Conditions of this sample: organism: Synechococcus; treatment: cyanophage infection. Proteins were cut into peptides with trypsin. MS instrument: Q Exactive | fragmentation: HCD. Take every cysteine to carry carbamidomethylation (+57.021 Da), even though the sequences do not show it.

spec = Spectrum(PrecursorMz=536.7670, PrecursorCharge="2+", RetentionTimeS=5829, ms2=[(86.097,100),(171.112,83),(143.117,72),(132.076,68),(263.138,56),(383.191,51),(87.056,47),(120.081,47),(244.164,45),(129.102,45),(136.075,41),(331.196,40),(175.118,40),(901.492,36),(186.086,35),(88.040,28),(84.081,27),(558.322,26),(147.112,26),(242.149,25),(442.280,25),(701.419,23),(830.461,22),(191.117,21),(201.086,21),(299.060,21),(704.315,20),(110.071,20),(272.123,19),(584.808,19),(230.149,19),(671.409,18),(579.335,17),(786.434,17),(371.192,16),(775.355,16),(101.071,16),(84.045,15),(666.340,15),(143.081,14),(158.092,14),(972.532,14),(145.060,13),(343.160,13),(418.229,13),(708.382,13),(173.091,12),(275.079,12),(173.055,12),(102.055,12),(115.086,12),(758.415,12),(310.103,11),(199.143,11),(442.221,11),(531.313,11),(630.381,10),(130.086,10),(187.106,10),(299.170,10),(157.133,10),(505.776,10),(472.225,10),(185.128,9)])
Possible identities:
#1 DGNDLNLSPK | 0.99
Modified residues: none
Chemical formula: C44H73N13O18
Matched intensity: 30%
Backbone bonds with an ion: 7 of 9
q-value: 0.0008
Measured neutral mass: 1071.519 Da
Residues the ladder does not order: D1-G2, N6-L7
Marked peaks: immonium K-NH3 (84.081), immonium L/I (86.097), immonium N (87.056), a1 (88.040), y1-H2O (129.102), y1-NH3 (130.086), a2 (145.060), y1 (147.112), b2 (173.055), y2 (244.164), y3 (331.196), internal NDL (343.160), y5 (558.322), y6 (671.409), y7 (786.434)